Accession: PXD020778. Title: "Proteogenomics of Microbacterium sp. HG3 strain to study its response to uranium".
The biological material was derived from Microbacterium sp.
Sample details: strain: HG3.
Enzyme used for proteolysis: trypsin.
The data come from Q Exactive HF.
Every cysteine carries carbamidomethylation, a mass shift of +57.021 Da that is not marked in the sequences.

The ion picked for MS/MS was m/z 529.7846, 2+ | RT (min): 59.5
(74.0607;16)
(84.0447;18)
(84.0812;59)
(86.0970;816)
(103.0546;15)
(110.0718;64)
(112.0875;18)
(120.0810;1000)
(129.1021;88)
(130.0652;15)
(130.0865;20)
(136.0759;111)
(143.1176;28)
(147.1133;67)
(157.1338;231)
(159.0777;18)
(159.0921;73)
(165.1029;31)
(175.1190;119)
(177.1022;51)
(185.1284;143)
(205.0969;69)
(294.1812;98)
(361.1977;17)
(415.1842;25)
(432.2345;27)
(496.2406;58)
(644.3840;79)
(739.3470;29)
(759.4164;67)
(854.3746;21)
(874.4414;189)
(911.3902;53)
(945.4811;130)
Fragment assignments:
y1 175.12
y2 361.20
y3 432.23
y5 644.38
y6 759.42
y7 874.44
y8 945.48
b2 185.13
b4 415.18
a2 157.13
imm. L/I 86.10
imm. R-NH3 112.09
imm. W 159.09
Likeliest peptide: IADDIVAWR, 0.99
Mods: none | Chemical formula: C48H75N13O14 | Theoretical neutral mass: 1057.5556 Da | Precursor mass error: -0.9 ppm | Intensity explained: 50% | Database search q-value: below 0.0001 | Neutral mass: 1057.555 Da